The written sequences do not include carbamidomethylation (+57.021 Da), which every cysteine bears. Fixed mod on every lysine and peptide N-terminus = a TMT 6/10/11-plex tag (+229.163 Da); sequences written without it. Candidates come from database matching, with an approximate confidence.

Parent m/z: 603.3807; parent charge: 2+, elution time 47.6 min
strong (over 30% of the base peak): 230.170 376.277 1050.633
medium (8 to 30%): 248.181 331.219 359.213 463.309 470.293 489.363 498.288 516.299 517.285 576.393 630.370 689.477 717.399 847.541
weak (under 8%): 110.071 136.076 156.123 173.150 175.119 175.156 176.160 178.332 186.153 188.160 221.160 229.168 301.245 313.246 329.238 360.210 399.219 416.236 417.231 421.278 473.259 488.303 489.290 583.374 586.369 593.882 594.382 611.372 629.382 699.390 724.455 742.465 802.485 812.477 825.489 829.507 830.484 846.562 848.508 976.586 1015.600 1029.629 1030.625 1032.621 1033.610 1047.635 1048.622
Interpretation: EGTISIK
Confidence: 99%
Chemical formula: C48[13C]8H98N10[15N]2O16; Intensity explained: 53%; Bonds covered: 6 of 6; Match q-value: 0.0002; From protein: Titin (TTN, Q8WZ42); Location: 20992-20998; Species: Homo sapiens; Neutral mass: 1204.747 Da
Annotation: 230.17: intact tag, 331.22: a1, 359.21: b1, 376.28: y1, 416.24: b2, 489.29: a3, 489.36: y2, 517.29: b3, 576.39: y3, 630.37: b4, 689.48: y4, 699.39: b5-H2O, 717.40: b5, 802.49: a6, 812.48: b6-H2O, 830.48: b6, 847.54: y6

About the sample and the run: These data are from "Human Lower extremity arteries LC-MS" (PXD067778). The material is from Homo sapiens. The study screens proteins in lower extremity arteries from patients with type 2 diabetes and from non-diabetic controls to find therapeutic targets for diabetic vascular complications. Three diabetic and three control artery samples, obtained at amputation, were labelled with a 6-plex TMT and measured together in repeated injections. Experimental condition: material: lower extremity artery. Proteins were digested with trypsin. The peptide ions were fragmented by HCD; the mass spectrometer was TripleTOF 5600.